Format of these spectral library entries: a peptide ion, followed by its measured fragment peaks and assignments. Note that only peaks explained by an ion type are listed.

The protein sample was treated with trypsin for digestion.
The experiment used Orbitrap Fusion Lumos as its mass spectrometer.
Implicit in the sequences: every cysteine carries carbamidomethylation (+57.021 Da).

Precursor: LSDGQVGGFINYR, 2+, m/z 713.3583
101.070 2 imm Q
173.055 3 int. DG
173.128 5 a2
175.118 5 y1
183.112 2 b2-H2O
186.087 7 int. GQ
201.123 5 b2
203.066 2 int. SD
260.088 3 int. SDG
298.139 3 b3-H2O
301.113 9 int. DGQ
316.150 3 b3
338.182 3 y2
355.161 2 b4-H2O
373.172 2 b4
388.144 7 int. SDGQ
435.199 3 y3-NH3
452.227 8 y3
484.205 2 b5-NH3
501.227 4 b5
565.308 6 y4
769.398 15 y6
826.418 100 y7
908.466 2 y8-NH3
925.486 54 y8
1036.524 2 y9-NH3
1053.546 4 y9
1110.565 16 y10
1225.591 12 y11
1312.625 5 y12
ID confidence: firm

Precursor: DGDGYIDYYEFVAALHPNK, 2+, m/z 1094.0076
110.071 37 imm H
129.102 8 y1-H2O
136.075 81 imm Y
173.055 25 b2
193.097 14 int. GY-CO
212.103 17 int. PN
221.091 14 int. GY
229.118 10 int. ID
235.118 25 int. HP
261.156 30 y2
288.082 12 b3
293.111 11 int. YE
322.187 18 int. ALH
336.118 24 int. DGY
345.104 58 b4
358.207 100 y3
392.181 18 int. YID
393.223 21 int. AALH
442.158 13 int. DYY
477.254 58 y4-H2O
480.170 85 a5
490.157 26 b5-H2O
495.266 47 y4
508.164 79 b5
571.201 13 int. DYYE
603.241 10 b6-H2O
608.349 18 y5
679.387 37 y6
718.265 15 b7-H2O
750.422 48 y7
849.502 23 y8
996.563 54 y9
1125.604 55 y10
1288.668 78 y11
1566.760 21 y13
ID confidence: firm

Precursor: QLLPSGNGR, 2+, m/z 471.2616
158.092 5 y1-NH3
175.119 25 y1
214.155 16 a2
224.139 12 b2-H2O
242.150 12 b2
337.222 5 b3-H2O
355.233 10 b3
403.203 4 y4
462.256 4 prec-H2O²⁺
490.235 13 y5
587.289 100 y6
700.373 26 y7
ID confidence: firm